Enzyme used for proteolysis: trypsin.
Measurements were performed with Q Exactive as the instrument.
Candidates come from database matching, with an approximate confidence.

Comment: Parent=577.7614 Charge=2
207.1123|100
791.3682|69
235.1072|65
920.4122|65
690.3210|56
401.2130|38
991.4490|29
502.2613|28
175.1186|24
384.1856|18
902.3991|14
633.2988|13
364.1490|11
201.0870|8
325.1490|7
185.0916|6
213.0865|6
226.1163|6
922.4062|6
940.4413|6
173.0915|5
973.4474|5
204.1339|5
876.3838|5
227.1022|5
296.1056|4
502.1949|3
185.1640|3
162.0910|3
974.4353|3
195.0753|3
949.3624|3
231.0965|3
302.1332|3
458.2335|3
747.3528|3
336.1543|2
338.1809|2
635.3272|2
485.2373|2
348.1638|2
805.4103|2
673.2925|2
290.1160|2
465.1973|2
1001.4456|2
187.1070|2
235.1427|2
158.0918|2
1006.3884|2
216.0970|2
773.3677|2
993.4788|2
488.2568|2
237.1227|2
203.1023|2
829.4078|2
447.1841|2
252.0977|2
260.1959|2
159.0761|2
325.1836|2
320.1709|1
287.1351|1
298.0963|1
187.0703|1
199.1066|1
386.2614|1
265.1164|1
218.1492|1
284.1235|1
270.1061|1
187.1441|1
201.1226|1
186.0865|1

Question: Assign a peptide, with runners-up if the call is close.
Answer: YAETGMTPER
Reliability: very high, 99%

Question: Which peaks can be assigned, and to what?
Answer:
158.09: y1-NH3
159.08: int TG
173.09: int AE-CO
175.12: y1
199.11: int TP
201.09: int AE
203.10: int ET-CO
207.11: a2
213.09: int ET-H2O
227.10: int PE
231.10: int ET
235.11: b2
284.12: int AET-H2O
287.14: y2-NH3
290.12: int TGM
302.13: int AET
336.15: a3
364.15: b3
384.19: y3-NH3
401.21: y3
447.18: b4-H2O
465.20: b4
485.24: y4-NH3
502.26: y4
633.30: y5
673.29: y6-NH3
690.32: y6
791.37: y7
902.40: y8-H2O
920.41: y8
973.45: y9-H2O
991.45: y9

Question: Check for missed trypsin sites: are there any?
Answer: There are none.